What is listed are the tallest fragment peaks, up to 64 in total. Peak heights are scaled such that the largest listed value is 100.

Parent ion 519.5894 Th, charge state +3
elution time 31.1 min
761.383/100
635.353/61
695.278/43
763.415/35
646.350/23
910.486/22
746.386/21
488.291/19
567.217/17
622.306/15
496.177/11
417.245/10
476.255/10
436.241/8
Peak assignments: 417.245 y3+; 488.291 y4+; 635.353 y5+; 763.415 y6+; 496.177 b4+; 567.217 b5+; 695.278 b6+; 746.386 y6-NH3+
Rank 1: DNHEAQVQFALER [99%]
PTMs: none; Formula: C66H101N21O23; Precursor error: +5.4 ppm; Intensity explained: 55%; Measured neutral mass: 1555.746 Da

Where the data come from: The sample originates from Arabidopsis thaliana. The enzyme used for digestion was trypsin. Measurements were performed with Q Exactive as the instrument.